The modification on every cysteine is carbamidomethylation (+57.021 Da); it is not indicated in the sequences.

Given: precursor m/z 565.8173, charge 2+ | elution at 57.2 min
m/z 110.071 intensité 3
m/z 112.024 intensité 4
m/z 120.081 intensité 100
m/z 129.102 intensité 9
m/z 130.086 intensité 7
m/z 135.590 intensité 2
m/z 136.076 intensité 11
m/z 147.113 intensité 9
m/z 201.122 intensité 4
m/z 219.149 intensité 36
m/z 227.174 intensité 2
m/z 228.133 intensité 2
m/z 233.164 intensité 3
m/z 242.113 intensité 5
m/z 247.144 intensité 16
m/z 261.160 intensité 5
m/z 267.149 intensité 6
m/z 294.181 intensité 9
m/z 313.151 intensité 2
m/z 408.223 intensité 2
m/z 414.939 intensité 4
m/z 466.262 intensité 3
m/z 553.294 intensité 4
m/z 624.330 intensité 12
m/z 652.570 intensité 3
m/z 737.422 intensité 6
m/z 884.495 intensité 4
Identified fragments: {"y1": 147.113, "y2": 294.181, "y4": 466.262, "y5": 553.294, "y6": 624.330, "y7": 737.422, "y8": 884.495, "b2": 247.144, "y1-H2O": 129.102, "y1-NH3": 130.086, "a2": 219.149, "internal FL-CO": 233.164, "internal FL": 261.160, "imm. F": 120.081}
Ranking: {"VFFLASTAFK": "99%"}
Mods: none
Chemical formula: C57H83N11O13
Calculated mass: 1129.6172 Da
Share of listed intensity explained: 81%
Cleavages seen: 7 of 9
Protein: Glutamine-dependent NAD(+) synthetase (nadE, S5ZRJ7)
Observed mass: 1129.620 Da

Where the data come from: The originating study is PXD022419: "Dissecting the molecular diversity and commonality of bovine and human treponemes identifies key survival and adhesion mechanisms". Recorded for this sample: organism: Treponema pedis; material: cell pellet. Proteolytic enzyme: trypsin. These spectra were measured on Q Exactive.